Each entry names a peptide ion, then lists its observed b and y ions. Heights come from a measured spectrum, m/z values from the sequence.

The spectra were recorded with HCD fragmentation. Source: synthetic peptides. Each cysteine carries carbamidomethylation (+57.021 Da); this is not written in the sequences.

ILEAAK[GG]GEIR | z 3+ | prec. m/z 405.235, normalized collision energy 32
    (987.5218, 70) [y8]
    (858.4792, 350) [y7]
    (787.4421, 260) [y6]
    (716.4050, 180) [y5]
    (550.8066, 20) [y9(2+)]
    (474.2671, 999) [y4]
    (429.7432, 50) [y7(2+)]
    (427.2551, 20) [b4]
    (417.2456, 60) [y3]
    (394.2247, 70) [y6(2+)]
    (358.7061, 70) [y5(2+)]
    (356.2180, 40) [b3]
    (288.2030, 360) [y2]
    (227.1754, 140) [b2]
    (175.1190, 180) [y1]

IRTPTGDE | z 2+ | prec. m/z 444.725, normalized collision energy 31
    (775.3581, 130) [y7]
    (741.3890, 939) [b7]
    (626.3621, 579) [b6]
    (569.3406, 370) [b5]
    (371.2401, 270) [b3]
    (270.1924, 240) [b2]
    (263.0874, 220) [y2]
    (148.0604, 999) [y1]

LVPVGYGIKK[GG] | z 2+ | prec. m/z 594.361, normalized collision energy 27
    (975.5622, 190) [y8]
    (878.5094, 50) [y7]
    (799.4713, 20) [b8]
    (779.4410, 220) [y6]
    (722.4196, 30) [y5]
    (559.3562, 40) [y4]
    (537.8190, 20) [y9(2+)]
    (488.2847, 999) [y8(2+)]
    (389.2507, 20) [y2]
    (261.1557, 20) [y1]
    (213.1598, 50) [b2]

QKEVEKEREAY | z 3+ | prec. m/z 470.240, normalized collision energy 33
    (1023.5106, 80) [y8]
    (924.4421, 270) [y7]
    (795.3995, 519) [y6]
    (667.3046, 999) [y5]
    (640.8277, 190) [y10(2+)]
    (614.3144, 240) [b5]
    (576.7802, 370) [y9(2+)]
    (538.2620, 360) [y4]
    (512.2589, 180) [y8(2+)]
    (462.7247, 90) [y7(2+)]
    (398.2034, 290) [y6(2+)]
    (386.2034, 50) [b3]
    (307.6609, 30) [b5(2+)]
    (253.1183, 90) [y2]
    (182.0812, 779) [y1]

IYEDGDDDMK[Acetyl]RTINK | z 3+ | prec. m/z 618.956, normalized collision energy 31
    (1481.6213, 20) [b12]
    (1449.6638, 60) [y12]
    (1334.6368, 50) [y11]
    (1162.5885, 90) [y9]
    (1047.5615, 110) [y8]
    (932.5346, 160) [y7]
    (871.3885, 749) [y14(2+)]
    (801.4941, 130) [y6]
    (789.8569, 999) [y13(2+)]
    (725.3356, 649) [y12(2+)]
    (667.8221, 559) [y11(2+)]
    (639.3113, 50) [y10(2+)]
    (631.3886, 150) [y5]
    (581.7979, 210) [y9(2+)]
    (524.2844, 140) [y8(2+)]
    (475.2875, 50) [y4]
    (466.7709, 90) [y7(2+)]
    (406.1973, 20) [b3]
    (374.2398, 60) [y3]
    (277.1547, 260) [b2]
    (261.1557, 430) [y2]
    (147.1128, 170) [y1]

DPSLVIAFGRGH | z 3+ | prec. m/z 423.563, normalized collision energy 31
    (856.4788, 100) [y8]
    (757.4104, 390) [y7]
    (644.3263, 999) [y6]
    (625.3555, 30) [b6]
    (573.2892, 619) [y5]
    (528.8011, 40) [y10(2+)]
    (512.2715, 120) [b5]
    (485.2851, 30) [y9(2+)]
    (428.7430, 100) [y8(2+)]
    (426.2208, 360) [y4]
    (413.2031, 60) [b4]
    (379.2088, 220) [y7(2+)]
    (369.1993, 20) [y3]
    (322.6668, 230) [y6(2+)]
    (300.1190, 130) [b3]
    (287.1483, 170) [y5(2+)]
    (213.6140, 10) [y4(2+)]
    (213.0870, 150) [b2]
    (156.0768, 180) [y1]

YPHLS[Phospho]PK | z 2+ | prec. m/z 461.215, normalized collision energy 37
    (758.3597, 50) [y6]
    (524.2480, 90) [y4]
    (411.1639, 60) [y3]
    (398.1823, 90) [b3]
    (379.6835, 200) [y6(2+)]
    (331.1571, 490) [y5(2+)]
    (261.1234, 170) [b2]
    (244.1656, 999) [y2]
    (147.1128, 639) [y1]